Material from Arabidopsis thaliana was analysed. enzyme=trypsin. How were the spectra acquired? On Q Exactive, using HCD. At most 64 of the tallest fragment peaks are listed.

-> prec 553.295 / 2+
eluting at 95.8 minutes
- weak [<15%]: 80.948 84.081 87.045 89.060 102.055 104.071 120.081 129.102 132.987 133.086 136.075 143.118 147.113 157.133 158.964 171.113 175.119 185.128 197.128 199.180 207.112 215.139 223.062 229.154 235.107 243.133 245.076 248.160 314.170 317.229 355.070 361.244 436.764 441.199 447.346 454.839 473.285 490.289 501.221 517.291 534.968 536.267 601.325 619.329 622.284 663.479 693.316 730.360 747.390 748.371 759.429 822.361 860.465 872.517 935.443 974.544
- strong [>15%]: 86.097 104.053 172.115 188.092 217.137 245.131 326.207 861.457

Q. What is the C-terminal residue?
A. Lysine (K).

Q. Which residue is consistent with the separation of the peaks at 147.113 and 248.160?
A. Difference 101.047, in line with threonine (T) (residue mass 101.048).

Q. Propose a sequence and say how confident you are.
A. MIIQ[+0.9840]EELTK
Match probability: 99%

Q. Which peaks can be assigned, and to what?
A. 84.081 Imm-K-NH3, 86.097 Imm-L/I, 102.055 Imm-E, 104.053 Imm-M, 129.102 y1-H2O, 147.113 y1, 197.128 LT-H2O internal, 215.139 LT internal, 217.137 a2, 243.133 IQ[+0.9840] internal, 245.131 b2, 248.160 y2, 361.244 y3, 490.289 y4, 501.221 IQ[+0.9840]EE internal, 601.325 y5-H2O, 619.329 y5, 730.360 y6-H2O, 748.371 y6, 861.457 y7, 974.544 y8